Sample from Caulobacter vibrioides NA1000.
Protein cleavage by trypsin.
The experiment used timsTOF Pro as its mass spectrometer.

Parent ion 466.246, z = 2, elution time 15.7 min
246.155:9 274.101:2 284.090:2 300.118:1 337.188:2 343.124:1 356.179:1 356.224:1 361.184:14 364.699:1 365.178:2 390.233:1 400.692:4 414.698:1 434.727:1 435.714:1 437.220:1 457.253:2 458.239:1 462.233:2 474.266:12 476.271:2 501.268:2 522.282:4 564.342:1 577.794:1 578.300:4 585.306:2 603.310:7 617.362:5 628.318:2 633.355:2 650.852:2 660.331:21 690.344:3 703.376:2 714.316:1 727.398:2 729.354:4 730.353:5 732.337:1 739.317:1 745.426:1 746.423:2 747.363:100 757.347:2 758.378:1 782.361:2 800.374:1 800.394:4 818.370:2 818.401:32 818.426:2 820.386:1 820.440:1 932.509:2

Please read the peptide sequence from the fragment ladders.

The neutral mass calculated from the precursor m/z 466.246 and charge 2+ is 930.477 Da.

y series (read from the C-terminus; start 19.018, water plus a proton):
y2 246.155: +227.137 = tentatively A + R, or L/I + N, or Q + V, order unknown
y3 361.184: +115.029 = D
y4 474.266: +113.082 = L/I
y5 603.310: +129.044 = E
y6 660.331: +57.021 = G
y7 747.363: +87.032 = S
y8 818.401: +71.038 = A
From the last y ion to the whole peptide (MH+): 113.08 = L/I

Partial sequence: LASGELD[227.137 Da]. Leu and Ile weigh the same, so both are written L.

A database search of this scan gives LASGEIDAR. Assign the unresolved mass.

Gap 227.137 -> AR (227.138)
Peptide mass: 930.477 Da (calculated).

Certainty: confident, 99%
Annotation: {"747.363": "y7", "818.401": "y8", "660.331": "y6", "361.184": "y3", "474.266": "y4", "246.155": "y2", "603.310": "y5", "800.394": "y8-H2O", "729.354": "y7-H2O", "365.178": "y7-H2O^2", "274.101": "SGE internal"}